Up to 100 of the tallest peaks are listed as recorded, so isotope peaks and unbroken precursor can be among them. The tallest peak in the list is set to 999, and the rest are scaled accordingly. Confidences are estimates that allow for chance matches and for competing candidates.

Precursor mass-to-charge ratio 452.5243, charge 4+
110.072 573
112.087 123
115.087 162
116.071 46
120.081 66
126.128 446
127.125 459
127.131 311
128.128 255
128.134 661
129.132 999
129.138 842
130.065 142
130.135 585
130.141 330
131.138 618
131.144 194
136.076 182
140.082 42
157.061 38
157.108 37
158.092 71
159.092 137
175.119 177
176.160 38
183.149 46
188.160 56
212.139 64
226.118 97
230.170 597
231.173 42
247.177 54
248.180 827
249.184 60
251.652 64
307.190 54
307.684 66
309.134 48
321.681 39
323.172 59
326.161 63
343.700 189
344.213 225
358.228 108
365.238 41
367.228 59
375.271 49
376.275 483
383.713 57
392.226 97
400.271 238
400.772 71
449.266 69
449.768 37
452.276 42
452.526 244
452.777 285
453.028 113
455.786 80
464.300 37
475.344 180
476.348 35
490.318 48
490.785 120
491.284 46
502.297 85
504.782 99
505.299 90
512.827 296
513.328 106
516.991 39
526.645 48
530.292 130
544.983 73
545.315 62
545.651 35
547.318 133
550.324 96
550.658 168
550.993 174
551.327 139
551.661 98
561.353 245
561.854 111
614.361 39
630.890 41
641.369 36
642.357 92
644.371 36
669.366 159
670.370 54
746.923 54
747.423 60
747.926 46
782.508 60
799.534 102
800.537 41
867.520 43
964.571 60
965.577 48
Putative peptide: [TMT6plex]-NWRPPQPLK[TMT6plex]GR (high, 99%)
Mods: a TMT 6/10/11-plex tag on the N-terminus and a TMT 6/10/11-plex tag on K9
Formula: C77[13C]8H137N23[15N]2O18
Monoisotopic mass: 1806.0783 Da
Error: -5.6 ppm
Cleavages seen: 7 of 10
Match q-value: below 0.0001
Precursor neutral mass: 1806.068 Da
Fragment annotation:
112.087 R-NH3 immonium
126.128 tag reporter
127.125 tag reporter
127.131 tag reporter
128.128 tag reporter
128.134 tag reporter
129.132 tag reporter
129.138 tag reporter
130.135 tag reporter
130.141 tag reporter
131.138 tag reporter
131.144 tag reporter
157.108 y1-H2O
158.092 y1-NH3
159.092 W immonium
175.119 y1
230.170 cleaved tag
231.173 cleaved tag M+1
323.172 internal-PPQ
343.700 b3 2+
344.213 b1
383.713 b4-NH3 2+
392.226 b4 2+
400.271 y5 2+
400.772 y5 2+ M+1
452.526 p 4+
452.777 p 4+ M+1
453.028 p 4+ M+2
455.786 y6-NH3 2+
464.300 y6 2+
502.297 a2
504.782 b6 2+
512.827 y7 2+
513.328 y7 2+ M+1
530.292 b2
561.353 y8 2+
561.854 y8 2+ M+1
630.890 y9-NH3 2+
669.366 b3-NH3
670.370 b3-NH3 M+1
782.508 y5-NH3
799.534 y5
800.537 y5 M+1

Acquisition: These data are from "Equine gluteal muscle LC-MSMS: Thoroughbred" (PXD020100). The analysed material came from Equus caballus. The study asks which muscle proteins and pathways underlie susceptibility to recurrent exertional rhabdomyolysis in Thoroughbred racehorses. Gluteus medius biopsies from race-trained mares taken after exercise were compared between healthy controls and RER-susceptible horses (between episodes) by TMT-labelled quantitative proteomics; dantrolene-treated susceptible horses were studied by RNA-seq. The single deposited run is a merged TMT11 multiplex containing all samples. Conditions of this sample: strain: Thoroughbred; material: gluteus medius muscle; mixed groups: 5 RER-susceptible and 5 control horses in one TMT11 multiplex. Enzymatic digestion was performed using trypsin. Mass spectrometer: Q Exactive HF.